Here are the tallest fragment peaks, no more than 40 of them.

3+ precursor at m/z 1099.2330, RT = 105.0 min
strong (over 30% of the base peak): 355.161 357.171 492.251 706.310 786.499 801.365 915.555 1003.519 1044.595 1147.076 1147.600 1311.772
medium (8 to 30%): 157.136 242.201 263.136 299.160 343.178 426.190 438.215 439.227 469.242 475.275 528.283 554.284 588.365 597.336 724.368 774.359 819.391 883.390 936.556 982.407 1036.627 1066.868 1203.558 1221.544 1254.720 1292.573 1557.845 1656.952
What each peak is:
a2 157.136
int. PEQ 355.161
y5 588.365
y7 786.499
b8-18 801.365
b8 819.391
y8 915.555
b10 1003.519
y9 1044.595
y20^2+ 1147.076
y11 1254.720
y12 1311.772
y14 1557.845
Putative peptide: AILGGEYDALPEQAFYM(+15.99)VGPIEEVVLKAEK
Reliability: 90%
Alternatives: nothing close
Modified residues: oxidation on M17; Formula: C151H235N33O47S; Share of listed intensity explained: 44%; Cleavages seen: 9 of 29; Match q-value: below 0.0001; Measured neutral mass: 3294.677 Da

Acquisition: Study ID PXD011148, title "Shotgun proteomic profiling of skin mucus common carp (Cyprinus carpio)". Organism of origin: Cyprinus carpio. Conditions of this sample: material: skin mucus; treatment: Ichthyophthirius multifiliis exposure by cohabitation; time: 1 day post-exposure; group: exposed 1 day. The proteins had been digested by trypsin. Source instrument: TripleTOF 5600.